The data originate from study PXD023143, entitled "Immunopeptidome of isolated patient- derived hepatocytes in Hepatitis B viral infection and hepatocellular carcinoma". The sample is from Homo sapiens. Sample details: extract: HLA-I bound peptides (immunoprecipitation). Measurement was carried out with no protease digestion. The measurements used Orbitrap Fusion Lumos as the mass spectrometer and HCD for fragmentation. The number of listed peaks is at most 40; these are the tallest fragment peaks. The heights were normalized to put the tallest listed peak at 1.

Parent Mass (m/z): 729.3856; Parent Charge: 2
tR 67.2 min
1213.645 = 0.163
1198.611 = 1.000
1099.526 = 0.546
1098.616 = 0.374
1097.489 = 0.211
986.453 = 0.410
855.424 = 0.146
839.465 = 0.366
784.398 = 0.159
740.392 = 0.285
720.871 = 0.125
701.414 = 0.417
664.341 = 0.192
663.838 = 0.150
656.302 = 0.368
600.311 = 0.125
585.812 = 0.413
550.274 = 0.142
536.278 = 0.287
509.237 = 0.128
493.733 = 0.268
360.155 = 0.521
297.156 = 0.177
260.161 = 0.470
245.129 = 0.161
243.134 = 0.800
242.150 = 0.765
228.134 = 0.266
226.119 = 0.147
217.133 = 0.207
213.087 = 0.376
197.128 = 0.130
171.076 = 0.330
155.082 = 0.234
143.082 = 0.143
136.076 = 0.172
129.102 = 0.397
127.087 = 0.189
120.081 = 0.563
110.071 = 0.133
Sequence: FPDPAQKSDIVQL (confidence 0.98)
Molecular formula: C66H104N16O21
Calculated mass: 1456.7562 Da
Mass error: +0.3 ppm
Intensity explained: 63%
Species: Homo sapiens
Marked peaks:
120.081 imm F
213.087 internal PD
217.133 a2
228.134 internal VQ
242.150 y2-H2O
243.134 y2-NH3
245.129 b2
260.161 y2
297.156 internal PAQ
360.155 b3
493.733 b9^2+
509.237 internal PDPAQ
550.274 b10^2+
656.302 b6
663.838 b12^2+
664.341 b12^2+ M+1
720.871 precursor-NH3^2+
784.398 b7
986.453 b9
1098.616 y10
1198.611 b11
1213.645 y11